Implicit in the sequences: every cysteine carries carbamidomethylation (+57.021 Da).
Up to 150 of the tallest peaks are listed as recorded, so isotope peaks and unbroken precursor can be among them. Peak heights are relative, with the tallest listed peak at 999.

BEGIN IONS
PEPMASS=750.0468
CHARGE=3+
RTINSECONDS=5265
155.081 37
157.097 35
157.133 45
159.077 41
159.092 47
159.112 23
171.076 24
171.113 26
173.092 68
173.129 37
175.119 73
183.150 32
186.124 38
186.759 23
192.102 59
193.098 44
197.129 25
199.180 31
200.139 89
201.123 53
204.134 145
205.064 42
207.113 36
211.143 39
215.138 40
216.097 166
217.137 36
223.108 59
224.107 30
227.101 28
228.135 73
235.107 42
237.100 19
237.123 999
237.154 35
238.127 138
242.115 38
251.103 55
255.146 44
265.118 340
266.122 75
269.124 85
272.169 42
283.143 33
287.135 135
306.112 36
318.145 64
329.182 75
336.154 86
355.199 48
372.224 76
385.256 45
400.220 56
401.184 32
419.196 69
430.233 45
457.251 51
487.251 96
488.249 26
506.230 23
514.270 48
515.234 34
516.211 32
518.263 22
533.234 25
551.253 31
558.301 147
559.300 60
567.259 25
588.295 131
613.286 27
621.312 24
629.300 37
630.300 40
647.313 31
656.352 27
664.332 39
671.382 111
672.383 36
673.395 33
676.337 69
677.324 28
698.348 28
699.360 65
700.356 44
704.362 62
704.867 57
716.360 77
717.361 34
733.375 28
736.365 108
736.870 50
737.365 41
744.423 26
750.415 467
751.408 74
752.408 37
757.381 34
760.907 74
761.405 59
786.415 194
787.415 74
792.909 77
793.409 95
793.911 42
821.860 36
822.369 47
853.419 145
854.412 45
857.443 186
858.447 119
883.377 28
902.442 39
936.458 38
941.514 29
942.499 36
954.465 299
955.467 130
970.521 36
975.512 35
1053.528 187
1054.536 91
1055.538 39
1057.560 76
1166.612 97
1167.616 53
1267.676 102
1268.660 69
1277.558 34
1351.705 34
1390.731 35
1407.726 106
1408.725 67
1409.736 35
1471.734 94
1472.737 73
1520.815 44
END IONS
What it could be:
- TYATNILGM(+15.99)TLVTHQTGPEGK - firm
Error: -0.9 ppm; Bond coverage: 15 of 20; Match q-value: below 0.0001; Protein: Succinate--CoA ligase [ADP-forming] subunit beta (sucC, Q1LR71); Residues: 71-91; Organism: Cupriavidus metallidurans
Marked peaks:
mz,ion
155.081,int(GP)
159.077,int(TG)
171.113,int(LG)
173.092,int(AT)
173.129,int(VT-CO)
186.124,y2-H2O
197.129,int(TL-H2O)
200.139,int(NI-CO)
201.123,int(VT)
204.134,y2
205.064,int(GM(+15.99))
207.113,int(YA-CO)
215.138,int(TL)
216.097,int(TN)
227.101,int(PE)
228.135,int(NI)
235.107,int(YA)
237.123,a2
238.127,a2 isotope
265.118,b2
266.122,b2 isotope
269.124,int(ATN-H2O)
287.135,int(ATN)
306.112,int(GM(+15.99)T)
318.145,b3-H2O
329.182,int(TNI)
336.154,b3
400.220,int(ATNI)
419.196,b4-H2O
430.233,y4
487.251,y5
488.249,y5 isotope
518.263,y10-H2O^2
533.234,b5-H2O
551.253,b5
588.295,y6
647.313,b6-NH3
664.332,b6
698.348,y7-H2O
704.362,y14-CH4SO^2
704.867,y14-CH4SO^2 isotope
716.360,y7
717.361,y7 isotope
736.365,y14^2
736.870,y14^2 isotope
737.365,y14^2 2nd isotope
760.907,y15-CH4SO^2
761.405,y15-CH4SO^2 isotope
792.909,y15^2
793.409,y15^2 isotope
793.911,y15^2 2nd isotope
853.419,y8
936.458,y9-H2O
954.465,y9
955.467,y9 isotope
1053.528,y10
1054.536,y10 isotope
1055.538,y10 2nd isotope
1166.612,y11
1167.616,y11 isotope
1267.676,y12
1407.726,y14-CH4SO
1408.725,y14-CH4SO isotope
1409.736,y14-CH4SO 2nd isotope
1471.734,y14
1472.737,y14 isotope
1520.815,y15-CH4SO

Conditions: The sample derives from Cupriavidus metallidurans CH34. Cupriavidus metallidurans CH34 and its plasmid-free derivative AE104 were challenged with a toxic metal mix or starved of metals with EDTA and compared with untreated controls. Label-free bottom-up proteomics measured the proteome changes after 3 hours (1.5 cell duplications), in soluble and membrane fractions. Conditions of this sample: medium: Tris-buffered mineral salt medium with sodium gluconate. The protease here was trypsin. Fragment spectra were generated by HCD and measured on Orbitrap Exploris 480.